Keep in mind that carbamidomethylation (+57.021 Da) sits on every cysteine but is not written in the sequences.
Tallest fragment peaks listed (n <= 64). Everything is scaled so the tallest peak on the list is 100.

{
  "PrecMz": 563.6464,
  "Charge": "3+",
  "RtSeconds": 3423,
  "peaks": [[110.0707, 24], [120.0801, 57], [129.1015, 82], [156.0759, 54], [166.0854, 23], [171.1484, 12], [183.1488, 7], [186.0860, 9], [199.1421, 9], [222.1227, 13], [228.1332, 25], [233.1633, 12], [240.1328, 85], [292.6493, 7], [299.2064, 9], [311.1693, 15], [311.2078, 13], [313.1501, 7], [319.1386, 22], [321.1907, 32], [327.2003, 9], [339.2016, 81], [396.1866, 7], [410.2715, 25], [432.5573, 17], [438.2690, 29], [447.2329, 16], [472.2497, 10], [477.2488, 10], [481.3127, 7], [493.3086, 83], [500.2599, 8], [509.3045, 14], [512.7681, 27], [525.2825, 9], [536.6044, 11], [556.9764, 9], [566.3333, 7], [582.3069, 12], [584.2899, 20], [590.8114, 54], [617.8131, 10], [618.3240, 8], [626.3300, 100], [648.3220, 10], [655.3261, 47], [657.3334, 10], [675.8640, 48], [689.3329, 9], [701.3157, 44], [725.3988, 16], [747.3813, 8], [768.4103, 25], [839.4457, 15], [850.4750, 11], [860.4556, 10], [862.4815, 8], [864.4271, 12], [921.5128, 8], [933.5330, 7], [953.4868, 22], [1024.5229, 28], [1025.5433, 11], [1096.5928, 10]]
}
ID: [Gln->pyro-Glu]-QKVVAGVANALAHKYH, 99%
Formula: C77H121N23O20 | Theoretical neutral mass: 1687.9158 Da | Precursor mass error: +0.9 ppm | Explained intensity: 64% | Residues whose order the peaks leave open: Q1-K2, G6-V7
Ions assigned:
626.3300,y12 2+
240.1328,b2
339.2016,b3
156.0759,y1
590.8114,y11 2+
675.8640,y13 2+
655.3261,y5
321.1907,b3-H2O
438.2690,b4
1024.5229,y9
512.7681,y9 2+
228.1332,internal-VAG
410.2715,a4
768.4103,y6
110.0707,imm H
319.1386,y2
953.4868,y8
584.2899,y4
725.3988,y14 2+
447.2329,y3
839.4457,y7
509.3045,b5
311.2078,a3
222.1227,b2-H2O
171.1484,internal-VV-CO
850.4750,b9
477.2488,y8 2+
617.8131,y12-NH3 2+
327.2003,internal-VVAG
186.0860,internal-AN
199.1421,internal-VV
500.2599,internal-AHKY
921.5128,b10
481.3127,a5
292.6493,y4 2+

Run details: Taxonomy: Homo sapiens. Fragmentation mode: HCD.